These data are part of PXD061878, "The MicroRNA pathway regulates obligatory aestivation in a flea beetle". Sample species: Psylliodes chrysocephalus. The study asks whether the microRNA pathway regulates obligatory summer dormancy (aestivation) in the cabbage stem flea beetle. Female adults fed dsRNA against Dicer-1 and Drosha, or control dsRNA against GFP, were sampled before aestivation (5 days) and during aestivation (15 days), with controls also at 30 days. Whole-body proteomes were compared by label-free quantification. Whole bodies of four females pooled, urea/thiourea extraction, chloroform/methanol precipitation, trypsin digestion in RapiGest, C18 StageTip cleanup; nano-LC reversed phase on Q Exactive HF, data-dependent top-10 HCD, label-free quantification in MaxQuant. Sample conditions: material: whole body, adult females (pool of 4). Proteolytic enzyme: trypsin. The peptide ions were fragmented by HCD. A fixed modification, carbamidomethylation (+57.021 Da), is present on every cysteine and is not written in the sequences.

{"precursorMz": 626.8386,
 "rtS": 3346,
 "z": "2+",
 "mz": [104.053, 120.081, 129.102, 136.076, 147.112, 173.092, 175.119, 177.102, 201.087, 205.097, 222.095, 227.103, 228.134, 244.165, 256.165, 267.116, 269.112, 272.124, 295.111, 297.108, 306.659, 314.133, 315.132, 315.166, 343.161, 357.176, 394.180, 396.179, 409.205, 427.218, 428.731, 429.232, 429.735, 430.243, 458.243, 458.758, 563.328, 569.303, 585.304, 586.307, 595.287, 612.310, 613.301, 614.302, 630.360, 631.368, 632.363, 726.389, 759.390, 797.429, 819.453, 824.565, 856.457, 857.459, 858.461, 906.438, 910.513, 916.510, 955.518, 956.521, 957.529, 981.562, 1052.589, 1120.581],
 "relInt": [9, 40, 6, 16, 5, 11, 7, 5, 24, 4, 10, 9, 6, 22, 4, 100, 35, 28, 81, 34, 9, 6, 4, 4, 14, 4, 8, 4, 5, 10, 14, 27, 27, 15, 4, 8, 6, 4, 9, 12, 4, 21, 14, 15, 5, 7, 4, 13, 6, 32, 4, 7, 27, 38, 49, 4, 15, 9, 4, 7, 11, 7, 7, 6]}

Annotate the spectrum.
120.081 [imm. F], 136.076 [imm. Y], 173.092 [a2], 175.119 [y1], 201.087 [b2], 256.165 [int. AAI], 272.124 [b3], 315.166 [a4], 343.161 [b4], 563.328 [y4], 726.389 [y5], 797.429 [y6], 910.513 [y7], 1052.589 [y9]

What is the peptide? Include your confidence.
AEAAIAYFLQR, secure
Likely also present: MYVPESLWPK, charge 2, m/z 625.32; its peaks: 147.112 [y1], 244.165 [y2], 295.111 [b2], 394.180 [b3], 430.243 [y3], 630.360 [y5], 856.457 [y7], 955.518 [y8]